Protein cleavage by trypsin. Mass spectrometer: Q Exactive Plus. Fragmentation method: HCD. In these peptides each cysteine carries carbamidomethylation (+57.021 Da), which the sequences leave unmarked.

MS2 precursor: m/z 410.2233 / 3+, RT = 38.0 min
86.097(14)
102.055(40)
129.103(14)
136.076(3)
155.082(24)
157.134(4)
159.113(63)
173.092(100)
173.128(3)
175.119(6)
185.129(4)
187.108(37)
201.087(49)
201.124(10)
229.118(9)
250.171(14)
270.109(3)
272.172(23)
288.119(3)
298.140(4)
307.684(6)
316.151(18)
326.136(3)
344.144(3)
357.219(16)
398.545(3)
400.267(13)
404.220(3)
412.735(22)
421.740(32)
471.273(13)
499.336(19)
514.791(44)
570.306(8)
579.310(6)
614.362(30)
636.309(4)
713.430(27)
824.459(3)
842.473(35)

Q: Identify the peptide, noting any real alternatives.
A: AESVEVDVKPR, firm

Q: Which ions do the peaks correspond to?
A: y1 at 175.119 | y2 at 272.172 | y3 at 400.267 | y4 at 499.336 | y4++ at 250.171 | y5 at 614.362 | y5++ at 307.684 | y6 at 713.430 | y6++ at 357.219 | y7 at 842.473 | y7++ at 421.740 | y8++ at 471.273 | y9++ at 514.791 | y10++ at 579.310 | b2 at 201.087 | b3 at 288.119 | y7-H2O at 824.459 | y7-H2O++ at 412.735 | y10-H2O++ at 570.306 | b3-H2O at 270.109 | a2 at 173.092 | p-H2O+++ at 404.220 | int SV-CO at 159.113 | int SV at 187.108 | int VE-CO at 201.124 | int VE at 229.118 | int ESV-H2O at 298.140 | int ESV at 316.151 | int EVD-H2O at 326.136 | int EVD at 344.144 | imm E at 102.055

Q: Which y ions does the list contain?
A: y1, y2, y3, y4, y5, y6, y7, y8, y9 and y10.

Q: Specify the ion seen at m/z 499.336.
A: The peak at m/z 499.336 is the ion y4, which here means the last 4 residues (VKPR), charge 1+.

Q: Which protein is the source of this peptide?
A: Dolichyl-diphosphooligosaccharide--protein glycosyltransferase subunit 1 (WBGene00098471, A0A2A6CAG0, Pristionchus pacificus), residues 299 to 309.

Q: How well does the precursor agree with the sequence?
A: Calculated m/z: 410.2226; error: +1.8 ppm.